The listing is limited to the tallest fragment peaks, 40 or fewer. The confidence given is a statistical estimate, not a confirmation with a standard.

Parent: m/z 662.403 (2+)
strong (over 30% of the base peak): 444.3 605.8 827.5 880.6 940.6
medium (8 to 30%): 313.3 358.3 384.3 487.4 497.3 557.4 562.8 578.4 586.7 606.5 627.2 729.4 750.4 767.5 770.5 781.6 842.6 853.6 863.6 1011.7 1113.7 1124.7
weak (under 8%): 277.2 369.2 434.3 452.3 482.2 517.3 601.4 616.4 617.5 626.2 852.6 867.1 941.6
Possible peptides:
1. AQLAIGNVLPLSK, very strong
Modified residues: none
Formula: C60H106N16O17
Calculated mass: 1322.7922 Da
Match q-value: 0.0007
From protein: 60S large subunit ribosomal protein uL2 (A0A7L5NWP8)
Observed mass: 1322.791 Da
Labelled peaks:
b3: 313.3
b4: 384.3
y4: 444.3
b5: 497.3
y5: 557.4
y11²⁺: 562.8
y12²⁺: 627.2
b8-NH3: 750.4
b8: 767.5
y7: 770.5
y8: 827.5
a9: 852.6
b9-NH3: 863.6
b9: 880.6
y9: 940.6
y9+i: 941.6
y10: 1011.7
y11: 1124.7

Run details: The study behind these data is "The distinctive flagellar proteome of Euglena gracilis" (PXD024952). Biological source: Euglena gracilis. Flagella released by ethanol treatment and collected by differential centrifugation; pellicle isolated by sonication and sucrose gradient; whole cell lysate by sonication. Short in-gel SDS-PAGE with tryptic digest; nano LC-MS/MS on Orbitrap Velos Pro. Experimental condition: strain: Z1; medium: Hutner's medium; material: flagellar fraction. The proteins were cleaved with trypsin. Run on LTQ Orbitrap Velos, fragmented with CID. The fragment scans are low resolution (about ±0.5 m/z).